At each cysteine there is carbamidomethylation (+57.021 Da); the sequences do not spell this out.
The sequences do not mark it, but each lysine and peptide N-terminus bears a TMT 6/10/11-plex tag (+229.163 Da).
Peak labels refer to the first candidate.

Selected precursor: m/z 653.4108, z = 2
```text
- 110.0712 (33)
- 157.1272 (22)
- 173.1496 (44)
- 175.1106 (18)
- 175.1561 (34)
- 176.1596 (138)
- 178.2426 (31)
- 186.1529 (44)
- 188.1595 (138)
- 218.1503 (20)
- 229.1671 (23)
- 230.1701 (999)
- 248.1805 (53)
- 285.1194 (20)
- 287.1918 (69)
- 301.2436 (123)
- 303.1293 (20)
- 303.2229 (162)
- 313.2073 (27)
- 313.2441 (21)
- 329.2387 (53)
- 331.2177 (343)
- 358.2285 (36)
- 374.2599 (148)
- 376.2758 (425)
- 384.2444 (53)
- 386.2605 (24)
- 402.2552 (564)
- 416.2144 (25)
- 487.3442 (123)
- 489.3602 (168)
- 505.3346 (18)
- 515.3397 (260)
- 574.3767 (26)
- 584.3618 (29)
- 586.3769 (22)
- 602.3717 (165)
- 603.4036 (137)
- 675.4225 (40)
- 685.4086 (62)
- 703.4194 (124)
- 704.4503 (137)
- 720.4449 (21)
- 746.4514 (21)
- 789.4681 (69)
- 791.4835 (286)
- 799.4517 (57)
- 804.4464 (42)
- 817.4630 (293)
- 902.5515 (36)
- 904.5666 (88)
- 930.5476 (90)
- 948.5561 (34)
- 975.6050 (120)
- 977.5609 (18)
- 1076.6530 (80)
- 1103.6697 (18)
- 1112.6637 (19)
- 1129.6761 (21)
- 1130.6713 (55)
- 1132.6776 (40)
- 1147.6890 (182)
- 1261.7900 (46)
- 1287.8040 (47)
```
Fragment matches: {"376.2758": "y1", "489.3602": "y2", "603.4036": "y3", "704.4503": "y4", "791.4835": "y5", "904.5666": "y6", "975.6050": "y7", "331.2177": "b1", "402.2552": "b2", "515.3397": "b3", "602.3717": "b4", "703.4194": "b5", "817.4630": "b6", "930.5476": "b7", "586.3769": "y3-NH3", "384.2444": "b2-H2O", "584.3618": "b4-H2O", "685.4086": "b5-H2O", "799.4517": "b6-H2O", "303.2229": "a1", "374.2599": "a2", "487.3442": "a3", "574.3767": "a4", "675.4225": "a5", "789.4681": "a6", "902.5515": "a7", "285.1194": "internal-STN-H2O", "303.1293": "internal-STN", "416.2144": "internal-ISTN", "230.1701": "cleaved tag"}
Ranking:
1. TAISTNIK (0.99)
Modified residues: only the fixed ones; Chemical formula: C52[13C]8H106N12[15N]2O17; Theoretical neutral mass: 1304.8069 Da; Mass error: +0.1 ppm; Bonds covered: 7 of 7; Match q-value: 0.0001; Source protein: 5-oxoprolinase (OPLAH, O14841); Residues: 759-766; Neutral mass: 1304.807 Da; Residues the ladder does not order: none

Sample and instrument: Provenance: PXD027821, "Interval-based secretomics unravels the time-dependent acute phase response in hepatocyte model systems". The sample material stems from Homo sapiens. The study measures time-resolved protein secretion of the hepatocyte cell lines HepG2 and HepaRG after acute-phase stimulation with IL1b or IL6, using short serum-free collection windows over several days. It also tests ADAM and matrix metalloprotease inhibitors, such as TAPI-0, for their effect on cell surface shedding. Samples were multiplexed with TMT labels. Conditions of this sample: material: secretome (cell culture supernatant). Digested with trypsin. Acquisition instrument: Q Exactive.